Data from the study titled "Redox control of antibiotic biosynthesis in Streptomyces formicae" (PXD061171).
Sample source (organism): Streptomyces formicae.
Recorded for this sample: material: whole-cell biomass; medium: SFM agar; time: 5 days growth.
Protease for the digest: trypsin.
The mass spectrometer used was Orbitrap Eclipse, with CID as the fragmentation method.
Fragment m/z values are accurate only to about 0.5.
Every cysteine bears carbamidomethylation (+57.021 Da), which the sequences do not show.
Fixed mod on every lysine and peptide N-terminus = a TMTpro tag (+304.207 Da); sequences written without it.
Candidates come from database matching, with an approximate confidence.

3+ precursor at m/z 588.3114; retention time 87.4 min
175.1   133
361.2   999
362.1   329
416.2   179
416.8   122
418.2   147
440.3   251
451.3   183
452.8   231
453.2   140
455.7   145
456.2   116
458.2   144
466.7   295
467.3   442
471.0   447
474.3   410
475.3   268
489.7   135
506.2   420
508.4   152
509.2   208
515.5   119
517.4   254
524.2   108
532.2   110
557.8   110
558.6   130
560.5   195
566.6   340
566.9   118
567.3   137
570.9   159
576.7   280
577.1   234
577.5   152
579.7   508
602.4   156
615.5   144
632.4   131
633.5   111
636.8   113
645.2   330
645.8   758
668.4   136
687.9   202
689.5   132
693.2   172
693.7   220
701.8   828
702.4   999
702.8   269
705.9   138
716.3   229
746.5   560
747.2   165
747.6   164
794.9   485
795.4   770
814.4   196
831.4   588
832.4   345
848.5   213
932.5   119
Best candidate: LVDGGWDNQLWR, probability 0.99
PTMs: only the fixed ones
Chemical formula: C74[13C]7H120N20[15N]2O22
Monoisotopic mass: 1761.9123 Da
Mass error: +0.0 ppm
Cleavages seen: 11 of 11
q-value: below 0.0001
Source protein: Aminoglycoside phosphotransferase (KY5_6415c, A0A291QJ02)
Protein positions: 27-38
Fragment annotation:
ion	m/z
y(1)	175.1
y(2)	361.2
y(3)	474.3
y(4)	602.4
y(5)	716.3
y(6)	831.4
y(6)^2	416.2
y(7)^2	509.2
y(9)^2	566.6
b(1)	418.2
b(2)	517.4
b(3)	632.4
b(4)	689.5
b(5)	746.5
b(6)	932.5
b(6)^2	466.7
b(7)^2	524.2
b(9)^2	645.8
b(10)^2	702.4
b(11)^2	794.9
y(6)-NH3	814.4
b(7)-H2O^2	515.5
y(2) isotope	362.1
y(6) isotope	832.4